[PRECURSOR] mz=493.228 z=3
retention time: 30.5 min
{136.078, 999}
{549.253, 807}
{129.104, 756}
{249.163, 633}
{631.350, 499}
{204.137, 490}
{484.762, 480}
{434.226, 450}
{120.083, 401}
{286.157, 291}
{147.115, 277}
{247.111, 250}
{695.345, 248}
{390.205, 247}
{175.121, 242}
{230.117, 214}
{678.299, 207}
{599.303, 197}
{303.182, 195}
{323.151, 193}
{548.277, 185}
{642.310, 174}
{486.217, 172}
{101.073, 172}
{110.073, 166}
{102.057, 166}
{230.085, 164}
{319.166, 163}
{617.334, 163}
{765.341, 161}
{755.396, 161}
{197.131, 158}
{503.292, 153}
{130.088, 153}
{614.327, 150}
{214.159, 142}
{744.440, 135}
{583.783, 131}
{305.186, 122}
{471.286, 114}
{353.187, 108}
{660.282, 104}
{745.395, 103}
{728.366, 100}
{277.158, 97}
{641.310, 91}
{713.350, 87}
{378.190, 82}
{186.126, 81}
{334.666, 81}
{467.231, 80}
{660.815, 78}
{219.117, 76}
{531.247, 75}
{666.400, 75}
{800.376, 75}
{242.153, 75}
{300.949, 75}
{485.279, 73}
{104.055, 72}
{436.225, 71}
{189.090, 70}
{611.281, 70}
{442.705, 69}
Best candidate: ANHYLNSEDMQR
Probability: 99%
Alternative assignments: n/a
PTMs: none
Formula: C60H92N20O22S
Calculated mass: 1476.6416 Da
Bonds covered: 9 of 11
Protein match: DNA mismatch repair protein MutL (mutL, A0A2X0S420)
Peak assignments:
{136.078, 999} immonium Y
{549.253, 807} y_4
{129.104, 756} unknown
{249.163, 633} unknown
{631.350, 499} unknown
{204.137, 490} unknown
{484.762, 480} unknown
{434.226, 450} y_3
{120.083, 401} unknown
{286.157, 291} y_2-NH3
{147.115, 277} unknown
{247.111, 250} unknown
{695.345, 248} unknown
{390.205, 247} unknown
{175.121, 242} y_1
{230.117, 214} unknown
{678.299, 207} y_5
{599.303, 197} b_5
{303.182, 195} y_2
{323.151, 193} b_3
{548.277, 185} unknown
{642.310, 174} unknown
{486.217, 172} b_4
{101.073, 172} immonium Q
{110.073, 166} immonium H
{102.057, 166} immonium E
{230.085, 164} unknown
{319.166, 163} unknown
{617.334, 163} unknown
{765.341, 161} unknown
{755.396, 161} unknown
{197.131, 158} unknown
{503.292, 153} unknown
{130.088, 153} unknown
{614.327, 150} unknown
{214.159, 142} unknown
{744.440, 135} unknown
{583.783, 131} unknown
{305.186, 122} unknown
{471.286, 114} unknown
{353.187, 108} unknown
{660.282, 104} y_5-H2O
{745.395, 103} unknown
{728.366, 100} unknown
{277.158, 97} unknown
{641.310, 91} unknown
{713.350, 87} b_6
{378.190, 82} unknown
{186.126, 81} unknown
{334.666, 81} unknown
{467.231, 80} unknown
{660.815, 78} unknown
{219.117, 76} unknown
{531.247, 75} y_4-H2O
{666.400, 75} unknown
{800.376, 75} b_7
{242.153, 75} unknown
{300.949, 75} unknown
{485.279, 73} unknown
{104.055, 72} immonium M
{436.225, 71} unknown
{189.090, 70} unknown
{611.281, 70} unknown
{442.705, 69} unknown
Likely interfering peptide: QLQNIADGK, charge 2, m/z 493.77; its peaks: y_1 147.115, y_2 204.137, b_2 242.153, y_3 319.166, y_4 390.205, y_5 503.292, y_6 617.334, y_7 745.395

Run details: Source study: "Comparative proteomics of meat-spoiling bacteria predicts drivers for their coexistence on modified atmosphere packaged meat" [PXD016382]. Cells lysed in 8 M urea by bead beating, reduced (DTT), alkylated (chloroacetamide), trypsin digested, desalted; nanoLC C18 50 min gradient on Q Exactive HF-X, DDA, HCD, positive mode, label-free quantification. Recorded for this sample: material: bacterial cells; medium: meat simulation medium; time: exponential growth phase. Digest: trypsin. The instrument was Q Exactive HF-X, and the fragmentation method was HCD.